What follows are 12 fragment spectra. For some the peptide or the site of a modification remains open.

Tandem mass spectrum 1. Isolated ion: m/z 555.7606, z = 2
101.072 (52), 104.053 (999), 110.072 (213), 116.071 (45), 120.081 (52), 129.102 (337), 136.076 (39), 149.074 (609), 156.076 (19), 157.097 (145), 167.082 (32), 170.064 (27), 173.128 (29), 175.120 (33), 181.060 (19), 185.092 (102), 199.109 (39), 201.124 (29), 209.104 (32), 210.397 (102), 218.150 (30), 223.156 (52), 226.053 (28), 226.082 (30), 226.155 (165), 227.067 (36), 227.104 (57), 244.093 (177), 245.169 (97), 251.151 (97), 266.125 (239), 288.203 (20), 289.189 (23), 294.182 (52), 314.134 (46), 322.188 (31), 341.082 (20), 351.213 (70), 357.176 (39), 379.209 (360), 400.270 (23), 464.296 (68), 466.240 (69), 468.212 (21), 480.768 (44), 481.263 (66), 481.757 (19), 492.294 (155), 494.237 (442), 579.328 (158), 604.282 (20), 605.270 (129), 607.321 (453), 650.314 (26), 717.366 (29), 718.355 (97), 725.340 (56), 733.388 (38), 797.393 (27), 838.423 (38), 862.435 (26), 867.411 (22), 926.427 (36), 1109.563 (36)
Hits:
1. SPEFAM(+15.99)E(+14.02)AAK | possible
Peak assignments:
ion	m/z
y(2)	218.150
y(3)	289.189
y(6)	650.314
y(7)	797.393
y(8)	926.427
b(2)	185.092
b(3)	314.134
y(1)-H2O	129.102
y(2)-NH3	201.124
y(7)-CH4SO	733.388
y(8)-CH4SO	862.435
b(2)-H2O	167.082
a(2)	157.097
immonium M	104.053
immonium F	120.081

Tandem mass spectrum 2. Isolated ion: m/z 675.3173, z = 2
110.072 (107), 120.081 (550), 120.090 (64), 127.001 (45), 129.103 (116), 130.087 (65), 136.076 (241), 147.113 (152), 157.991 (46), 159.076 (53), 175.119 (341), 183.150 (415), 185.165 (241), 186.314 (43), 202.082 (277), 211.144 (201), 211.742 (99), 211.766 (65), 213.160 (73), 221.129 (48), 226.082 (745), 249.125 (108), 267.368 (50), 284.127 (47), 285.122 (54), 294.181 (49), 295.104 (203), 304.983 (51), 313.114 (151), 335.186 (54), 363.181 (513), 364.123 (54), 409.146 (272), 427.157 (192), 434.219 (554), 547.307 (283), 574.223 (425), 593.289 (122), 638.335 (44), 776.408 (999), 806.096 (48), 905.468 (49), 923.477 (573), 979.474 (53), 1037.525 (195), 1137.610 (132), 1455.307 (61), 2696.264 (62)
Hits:
1. GN(-17.03)ASNFTQLAGMR | likely
Peak assignments:
ion	m/z
y(1)	175.119
y(3)	363.181
y(4)	434.219
y(5)	547.307
y(7)	776.408
y(8)	923.477
y(9)	1037.525
b(3)	226.082
b(4)	313.114
b(5)	427.157
b(6)	574.223
y(8)-H2O	905.468
b(4)-H2O	295.104
b(5)-H2O	409.146
a(4)	285.122
AS internal	159.076
SN internal	202.082
FT-CO internal	221.129
FT internal	249.125
immonium F	120.081

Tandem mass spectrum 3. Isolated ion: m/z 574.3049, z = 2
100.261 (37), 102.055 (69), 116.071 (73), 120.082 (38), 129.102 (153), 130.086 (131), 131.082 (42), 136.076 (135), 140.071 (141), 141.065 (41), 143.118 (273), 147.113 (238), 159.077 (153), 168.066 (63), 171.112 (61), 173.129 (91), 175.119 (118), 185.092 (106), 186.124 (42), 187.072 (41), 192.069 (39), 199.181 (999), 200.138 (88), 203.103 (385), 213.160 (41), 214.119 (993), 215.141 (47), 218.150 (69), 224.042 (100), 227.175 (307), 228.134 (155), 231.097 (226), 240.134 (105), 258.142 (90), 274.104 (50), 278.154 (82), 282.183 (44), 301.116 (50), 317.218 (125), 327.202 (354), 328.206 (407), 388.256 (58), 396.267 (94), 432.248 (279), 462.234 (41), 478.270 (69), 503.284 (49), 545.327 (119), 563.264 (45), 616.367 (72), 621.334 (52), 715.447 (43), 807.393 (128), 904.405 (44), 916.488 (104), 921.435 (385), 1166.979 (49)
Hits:
1. LLNGEE(+14.02)TVMK | likely
2. LLNGE(+14.02)ETVMK | unlikely
Peak assignments for the first candidate:
ion	m/z
y(1)	147.113
y(2)	278.154
y(4)	478.270
y(5)	621.334
y(7)	807.393
y(8)	921.435
b(2)	227.175
y(1)-H2O	129.102
y(1)-NH3	130.086
y(8)-NH3	904.405
a(2)	199.181
NGE internal	301.116
immonium E	102.055

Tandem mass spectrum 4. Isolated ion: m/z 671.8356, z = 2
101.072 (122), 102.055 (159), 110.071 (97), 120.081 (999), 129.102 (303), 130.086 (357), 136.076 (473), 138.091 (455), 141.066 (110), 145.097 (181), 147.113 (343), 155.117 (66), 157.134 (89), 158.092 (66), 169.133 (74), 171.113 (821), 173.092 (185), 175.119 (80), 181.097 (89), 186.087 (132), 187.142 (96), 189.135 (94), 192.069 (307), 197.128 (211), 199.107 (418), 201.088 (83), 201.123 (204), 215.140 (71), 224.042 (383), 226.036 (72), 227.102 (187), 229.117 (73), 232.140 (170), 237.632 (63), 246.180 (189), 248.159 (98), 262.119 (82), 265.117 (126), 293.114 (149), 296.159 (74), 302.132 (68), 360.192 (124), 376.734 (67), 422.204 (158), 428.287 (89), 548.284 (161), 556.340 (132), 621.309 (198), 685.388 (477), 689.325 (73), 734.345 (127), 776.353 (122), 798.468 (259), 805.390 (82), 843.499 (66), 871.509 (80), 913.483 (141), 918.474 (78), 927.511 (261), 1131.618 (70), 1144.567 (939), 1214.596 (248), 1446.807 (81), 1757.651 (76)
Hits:
1. TPPELAADIMD(+14.02)R | probable
Matched intensity: 26%
Peak assignments:
ion	m/z
y(1)	175.119
y(4)	548.284
y(6)	734.345
y(7)	805.390
y(8)	918.474
y(10)	1144.567
y(11) 2+	621.309
b(2)	199.107
b(3)	296.159
y(1)-NH3	158.092
b(2)-H2O	181.097
a(2)	171.113
immonium E	102.055

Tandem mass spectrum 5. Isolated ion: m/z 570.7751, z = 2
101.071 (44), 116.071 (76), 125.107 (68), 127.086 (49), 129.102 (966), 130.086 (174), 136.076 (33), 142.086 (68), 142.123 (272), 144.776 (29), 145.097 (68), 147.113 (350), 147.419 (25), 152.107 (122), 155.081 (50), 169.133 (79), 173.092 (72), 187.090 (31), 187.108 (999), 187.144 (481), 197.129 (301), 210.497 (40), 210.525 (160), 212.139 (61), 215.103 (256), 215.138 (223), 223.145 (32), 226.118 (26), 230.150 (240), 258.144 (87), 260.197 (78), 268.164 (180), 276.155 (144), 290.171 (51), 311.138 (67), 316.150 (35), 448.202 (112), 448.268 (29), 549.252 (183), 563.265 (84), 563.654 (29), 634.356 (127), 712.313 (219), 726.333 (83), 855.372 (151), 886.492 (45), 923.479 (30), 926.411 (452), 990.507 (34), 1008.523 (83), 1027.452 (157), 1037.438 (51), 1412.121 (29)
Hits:
1. LTAE(+14.02)YTGDEK | probable
Matched intensity: 72%
Peak assignments:
ion	m/z
y(1)	147.113
y(2)	276.155
y(4)	448.202
y(5)	549.252
y(6)	712.313
y(7)	855.372
y(8)	926.411
y(9)	1027.452
b(2)	215.138
y(1)-H2O	129.102
y(1)-NH3	130.086
y(2)-H2O	258.144
b(2)-H2O	197.129
b(3)-H2O	268.164
a(2)	187.144
TA-CO internal	145.097
TA-H2O internal	155.081
TA internal	173.092
AE(+14.02)-CO internal	187.108
AE(+14.02) internal	215.103
TAE(+14.02) internal	316.150
immonium Y	136.076

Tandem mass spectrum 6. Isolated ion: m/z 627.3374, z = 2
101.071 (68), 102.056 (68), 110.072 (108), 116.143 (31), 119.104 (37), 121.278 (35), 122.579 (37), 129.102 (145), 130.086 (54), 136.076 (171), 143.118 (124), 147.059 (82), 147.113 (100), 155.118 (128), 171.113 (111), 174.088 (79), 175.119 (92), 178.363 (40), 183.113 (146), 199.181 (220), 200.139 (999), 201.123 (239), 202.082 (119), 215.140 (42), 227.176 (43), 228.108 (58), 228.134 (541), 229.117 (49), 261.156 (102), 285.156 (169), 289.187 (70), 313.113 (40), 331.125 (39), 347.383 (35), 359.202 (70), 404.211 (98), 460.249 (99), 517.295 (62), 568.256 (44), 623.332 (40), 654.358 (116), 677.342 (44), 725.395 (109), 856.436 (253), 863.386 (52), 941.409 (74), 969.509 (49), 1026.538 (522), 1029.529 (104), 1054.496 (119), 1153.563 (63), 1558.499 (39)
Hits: unidentified

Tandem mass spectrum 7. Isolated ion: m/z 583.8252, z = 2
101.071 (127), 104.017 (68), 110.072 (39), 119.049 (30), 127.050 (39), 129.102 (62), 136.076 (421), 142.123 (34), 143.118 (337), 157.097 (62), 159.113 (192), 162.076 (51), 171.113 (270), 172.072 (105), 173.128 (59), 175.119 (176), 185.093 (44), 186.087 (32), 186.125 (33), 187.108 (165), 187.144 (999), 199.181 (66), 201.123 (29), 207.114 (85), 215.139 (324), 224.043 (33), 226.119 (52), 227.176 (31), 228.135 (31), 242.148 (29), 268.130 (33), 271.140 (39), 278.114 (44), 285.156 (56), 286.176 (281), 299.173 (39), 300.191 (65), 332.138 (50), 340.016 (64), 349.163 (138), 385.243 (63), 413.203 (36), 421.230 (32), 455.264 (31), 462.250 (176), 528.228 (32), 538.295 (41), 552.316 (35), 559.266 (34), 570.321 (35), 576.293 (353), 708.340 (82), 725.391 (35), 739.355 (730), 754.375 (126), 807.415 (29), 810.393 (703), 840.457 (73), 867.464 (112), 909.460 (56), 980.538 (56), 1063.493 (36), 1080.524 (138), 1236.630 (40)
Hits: unknown

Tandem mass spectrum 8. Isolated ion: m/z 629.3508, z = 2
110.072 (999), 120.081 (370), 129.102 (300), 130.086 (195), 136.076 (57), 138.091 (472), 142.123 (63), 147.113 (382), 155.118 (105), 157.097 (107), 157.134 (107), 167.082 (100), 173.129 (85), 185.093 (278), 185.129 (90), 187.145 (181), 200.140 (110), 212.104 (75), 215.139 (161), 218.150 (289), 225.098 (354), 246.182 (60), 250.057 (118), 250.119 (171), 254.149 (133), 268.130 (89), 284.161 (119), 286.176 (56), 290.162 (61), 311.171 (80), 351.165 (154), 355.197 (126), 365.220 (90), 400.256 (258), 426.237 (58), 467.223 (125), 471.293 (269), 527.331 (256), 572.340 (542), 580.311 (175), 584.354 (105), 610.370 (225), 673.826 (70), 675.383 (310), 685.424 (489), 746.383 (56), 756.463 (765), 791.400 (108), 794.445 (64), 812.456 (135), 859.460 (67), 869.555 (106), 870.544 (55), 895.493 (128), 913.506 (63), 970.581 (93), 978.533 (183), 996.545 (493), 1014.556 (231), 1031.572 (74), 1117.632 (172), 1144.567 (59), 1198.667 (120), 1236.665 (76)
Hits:
1. HSIEIPNVFAK at M+3 | confident
Matched intensity: 34%
Peak assignments:
ion	m/z
y(1)	147.113
y(2)	218.150
y(3)	365.220
y(6)	675.383
y(10)	1117.632
b(2)	225.098
b(4)	467.223
b(5)	580.311
b(7)	791.400
y(1)-H2O	129.102
y(1)-NH3	130.086
y(2)-H2O	200.140
PNV internal	311.171
immonium H	110.072
immonium F	120.081

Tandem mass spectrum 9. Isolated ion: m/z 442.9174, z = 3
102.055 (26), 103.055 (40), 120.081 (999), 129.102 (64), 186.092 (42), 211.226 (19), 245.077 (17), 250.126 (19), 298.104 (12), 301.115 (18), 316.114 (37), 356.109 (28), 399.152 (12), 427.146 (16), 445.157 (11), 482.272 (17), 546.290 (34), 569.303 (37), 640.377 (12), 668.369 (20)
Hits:
1. IRPDSVIGNEVK | probable
Matched intensity: 14%
Cleavage: one end was not made by the enzyme
Peak assignments:
ion	m/z
y(5)	546.290
b(4)	482.272
b(5)	569.303
b(6)	668.369
y(1)-H2O	129.102
a(6)	640.377
immonium E	102.055

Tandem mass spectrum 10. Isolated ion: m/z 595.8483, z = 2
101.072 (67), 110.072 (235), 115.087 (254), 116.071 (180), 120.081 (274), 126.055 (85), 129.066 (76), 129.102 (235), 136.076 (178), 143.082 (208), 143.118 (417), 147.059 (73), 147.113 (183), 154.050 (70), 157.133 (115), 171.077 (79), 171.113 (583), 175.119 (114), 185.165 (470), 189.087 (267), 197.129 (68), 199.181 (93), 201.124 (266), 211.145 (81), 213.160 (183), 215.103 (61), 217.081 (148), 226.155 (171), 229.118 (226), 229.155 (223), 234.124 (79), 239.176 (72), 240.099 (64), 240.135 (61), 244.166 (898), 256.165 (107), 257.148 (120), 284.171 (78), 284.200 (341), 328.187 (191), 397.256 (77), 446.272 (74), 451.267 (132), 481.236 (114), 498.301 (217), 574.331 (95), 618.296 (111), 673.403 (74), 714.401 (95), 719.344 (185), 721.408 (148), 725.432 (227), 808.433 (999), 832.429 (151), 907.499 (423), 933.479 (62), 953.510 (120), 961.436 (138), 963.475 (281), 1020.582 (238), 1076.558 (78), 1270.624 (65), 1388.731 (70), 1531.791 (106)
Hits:
1. AVLVSFQSGLR(+14.02) | unlikely
Peak assignments:
ion	m/z
y(4)	446.272
y(5)	574.331
y(7)	808.433
y(8)	907.499
y(9)	1020.582
b(2)	171.113
b(3)	284.200
a(2)	143.118
immonium Q	101.072
immonium F	120.081

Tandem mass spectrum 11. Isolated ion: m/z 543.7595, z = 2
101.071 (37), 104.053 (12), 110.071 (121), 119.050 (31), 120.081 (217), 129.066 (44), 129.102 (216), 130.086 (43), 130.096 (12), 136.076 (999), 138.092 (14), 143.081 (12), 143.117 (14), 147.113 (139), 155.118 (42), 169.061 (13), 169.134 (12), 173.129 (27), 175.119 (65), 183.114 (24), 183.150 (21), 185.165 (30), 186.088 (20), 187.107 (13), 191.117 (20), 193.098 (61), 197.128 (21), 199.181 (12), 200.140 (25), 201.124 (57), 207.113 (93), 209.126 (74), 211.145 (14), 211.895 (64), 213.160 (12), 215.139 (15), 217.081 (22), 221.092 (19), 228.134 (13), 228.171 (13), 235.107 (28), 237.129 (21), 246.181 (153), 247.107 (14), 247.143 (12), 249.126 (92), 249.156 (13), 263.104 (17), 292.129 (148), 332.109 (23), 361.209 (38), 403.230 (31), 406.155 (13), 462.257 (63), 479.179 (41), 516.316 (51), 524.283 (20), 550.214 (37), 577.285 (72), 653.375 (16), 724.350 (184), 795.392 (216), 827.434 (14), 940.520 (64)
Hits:
1. AGYAFDTDVK | confident
Matched intensity: 70%
Cleavage: one end was not made by the enzyme
Peak assignments:
ion	m/z
y(1)	147.113
y(2)	246.181
y(3)	361.209
y(4)	462.257
y(5)	577.285
y(6)	724.350
y(7)	795.392
b(2)	129.066
b(3)	292.129
y(1)-H2O	129.102
y(1)-NH3	130.086
y(2)-H2O	228.171
a(2)	101.071
GY-CO internal	193.098
YA-CO internal	207.113
DT internal	217.081
GY internal	221.092
YA internal	235.107
FD internal	263.104
DTD internal	332.109
FDTD internal	479.179
immonium F	120.081
immonium Y	136.076

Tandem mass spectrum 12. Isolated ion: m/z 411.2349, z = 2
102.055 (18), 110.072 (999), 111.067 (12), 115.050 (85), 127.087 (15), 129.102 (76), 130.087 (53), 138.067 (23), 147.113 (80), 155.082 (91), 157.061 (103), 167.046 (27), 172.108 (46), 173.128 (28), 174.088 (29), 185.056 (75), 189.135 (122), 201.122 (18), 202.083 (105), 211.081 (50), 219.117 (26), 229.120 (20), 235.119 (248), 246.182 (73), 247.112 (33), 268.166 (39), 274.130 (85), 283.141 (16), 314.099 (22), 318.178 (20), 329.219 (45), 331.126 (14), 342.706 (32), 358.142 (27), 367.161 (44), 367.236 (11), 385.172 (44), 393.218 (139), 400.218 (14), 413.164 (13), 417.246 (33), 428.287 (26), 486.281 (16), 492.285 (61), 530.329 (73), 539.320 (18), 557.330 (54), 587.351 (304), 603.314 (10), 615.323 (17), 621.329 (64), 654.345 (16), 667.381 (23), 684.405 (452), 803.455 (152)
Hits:
1. HPGIVER(+14.02) | probable
Matched intensity: 62%
Peak assignments:
ion	m/z
y(1)	189.135
y(2)	318.178
y(3)	417.246
y(4)	530.329
y(5)	587.351
y(6)	684.405
y(6) 2+	342.706
b(2)	235.119
y(1)-NH3	172.108
y(3)-NH3	400.218
y(6)-NH3	667.381
b(3)-H2O	274.130
b(5)-H2O	486.281
b(6)-H2O	615.323
PG-CO internal	127.087
PG internal	155.082
VE-CO internal	201.122
VE internal	229.120
PGI internal	268.166
PGIV internal	367.236
immonium E	102.055
immonium H	110.072

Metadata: Species sampled: Bacillus subtilis subsp. subtilis str. 168. Proteins were cut into peptides with trypsin. The peptides were measured on Q Exactive.